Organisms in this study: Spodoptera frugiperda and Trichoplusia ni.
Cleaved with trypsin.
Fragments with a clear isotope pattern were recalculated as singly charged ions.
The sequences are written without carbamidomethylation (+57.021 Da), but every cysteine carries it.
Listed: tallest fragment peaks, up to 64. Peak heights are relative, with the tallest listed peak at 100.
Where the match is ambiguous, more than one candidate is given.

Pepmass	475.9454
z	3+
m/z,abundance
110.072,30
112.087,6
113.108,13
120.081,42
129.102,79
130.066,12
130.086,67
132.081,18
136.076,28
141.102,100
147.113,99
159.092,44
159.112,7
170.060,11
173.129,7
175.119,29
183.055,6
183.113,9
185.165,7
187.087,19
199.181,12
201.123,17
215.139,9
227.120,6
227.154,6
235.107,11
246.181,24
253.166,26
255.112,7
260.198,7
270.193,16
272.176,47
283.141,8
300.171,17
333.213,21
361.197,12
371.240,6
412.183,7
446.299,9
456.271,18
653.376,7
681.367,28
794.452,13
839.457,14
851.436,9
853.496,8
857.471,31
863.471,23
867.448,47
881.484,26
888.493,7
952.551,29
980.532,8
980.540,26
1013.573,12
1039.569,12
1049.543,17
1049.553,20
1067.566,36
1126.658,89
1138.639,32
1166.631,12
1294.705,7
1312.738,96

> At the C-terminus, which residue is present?
Lysine (K).

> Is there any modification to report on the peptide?
No, nothing to report.

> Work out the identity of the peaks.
{"147.113": "y1", "246.181": "y2", "333.213": "y3", "446.299": "y4", "857.471": "y8", "1013.573": "y9", "1126.658": "y10", "1312.738": "y11", "300.171": "b2", "980.532": "b8", "129.102": "y1-H2O", "130.086": "y1-NH3", "215.139": "y4-NH3++", "839.457": "y8-H2O", "272.176": "a2", "283.141": "PGQ internal", "412.183": "PGQE internal", "456.271": "WLR internal", "112.087": "R-NH3 immonium", "159.092": "W immonium"}

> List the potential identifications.
IWLRPGQELSVK 99%

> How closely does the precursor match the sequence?
Taking 475.9453 as the calculated m/z, the error equals +0.3 ppm.